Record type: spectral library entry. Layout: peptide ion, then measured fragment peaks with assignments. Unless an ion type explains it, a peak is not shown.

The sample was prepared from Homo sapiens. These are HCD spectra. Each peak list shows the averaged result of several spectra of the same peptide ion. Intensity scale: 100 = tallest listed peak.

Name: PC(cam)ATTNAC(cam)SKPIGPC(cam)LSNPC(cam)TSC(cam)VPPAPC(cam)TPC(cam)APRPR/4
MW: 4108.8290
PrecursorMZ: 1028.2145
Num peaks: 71
133.043 33 immonium C(cam)
173.128 4 LS-CO internal
175.119 8 y1
183.149 15 PI-CO internal
185.092 3 TT-H2O internal
198.124 3 SK-H2O internal
201.123 7 LS internal
203.103 5 TT internal
204.080 5 C(cam)A-CO internal
211.144 4 PI internal
216.134 18 SK internal
230.096 52 a2
232.075 8 C(cam)A internal
248.070 10 C(cam)S internal
258.091 95 b2
266.150 8 PPA internal
268.165 4 PIG internal
272.172 9 y2
287.135 3 TNA internal
315.112 13 GPC(cam) internal
329.128 44 b3
333.123 4 C(cam)AT internal
346.119 3 NAC(cam) internal
359.138 4 PC(cam)T internal
376.165 10 C(cam)SK internal
412.165 12 b4-H2O
427.227 9 y7++
430.176 18 b4
513.214 7 b5-H2O
531.224 5 b5
606.292 29 y10++
628.242 3 b6-NH3
645.266 9 b6
690.337 9 y12++
699.280 5 b7-NH3
716.305 11 b7
727.667 7 y19+++
728.000 10 y19+++ iso1
730.352 14 y13-NH3++
738.864 100 y13++
788.399 5 y14++
853.450 5 y7
868.414 8 y15++
911.930 13 y16++
962.452 14 y17++
963.362 4 b9
965.435 6 b18++
1007.135 10 y27+++
1042.467 8 y18++
1090.995 80 y19++
1148.016 16 y20++
1191.531 26 y21++
1194.548 20 y10-NH3
1211.575 5 y10
1227.559 7 y33+++
1248.075 7 y22++
1248.577 13 y22++ iso1
1261.242 6 y34+++
1261.577 18 y34+++ iso1
1284.922 12 y35+++
1301.596 4 b12
1338.270 5 y36+++
1338.599 17 y36+++ iso1
1376.615 23 y24++
1405.126 43 y25++
1459.693 9 y13-NH3
1461.678 11 y26++
1476.717 10 y13
1501.685 4 y27-NH3++
1502.190 8 y27-NH3++ iso1
1510.196 63 y27++
Match confidence: 99%

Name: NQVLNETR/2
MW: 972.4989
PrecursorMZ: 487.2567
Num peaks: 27
112.087 2 immonium R-NH3
175.119 24 y1
200.140 1 QV-CO internal
215.115 2 a2
225.099 3 b2-H2O
226.083 28 b2-NH3
228.135 3 QV internal
243.109 47 b2
244.093 2 NE internal
259.141 4 y2-NH3
276.167 26 y2
324.166 1 b3-H2O
325.152 7 b3-NH3
342.178 16 b3
387.200 1 y3-H2O
405.209 7 y3
421.231 8 y7-H2O++
501.244 2 y4-H2O
502.227 7 y4-NH3
519.253 39 y4
614.327 1 y5-H2O
615.312 5 y5-NH3
632.338 100 y5
714.382 3 y6-NH3
731.406 90 y6
842.439 6 y7-NH3
859.466 2 y7
Match confidence: 99%